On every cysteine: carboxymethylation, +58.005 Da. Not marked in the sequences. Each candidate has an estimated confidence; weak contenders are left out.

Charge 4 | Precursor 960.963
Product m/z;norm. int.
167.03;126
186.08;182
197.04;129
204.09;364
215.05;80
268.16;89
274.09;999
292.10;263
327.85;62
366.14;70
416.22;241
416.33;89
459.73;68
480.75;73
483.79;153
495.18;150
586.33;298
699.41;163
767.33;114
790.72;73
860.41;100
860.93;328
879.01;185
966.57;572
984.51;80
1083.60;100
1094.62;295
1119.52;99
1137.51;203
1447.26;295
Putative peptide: none found
Precursor neutral mass: 3839.823 Da

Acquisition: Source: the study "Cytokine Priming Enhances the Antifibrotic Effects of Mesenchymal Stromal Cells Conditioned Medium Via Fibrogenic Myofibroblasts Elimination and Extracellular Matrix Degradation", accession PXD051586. Sample organism: Homo sapiens. Conditions of this sample: strain: adipose-derived mesenchymal stromal cells; material: conditioned medium; treatment: none (resting); extract: proteins retained on 3 kDa filter. The digestion used trypsin. Source instrument: Orbitrap Fusion.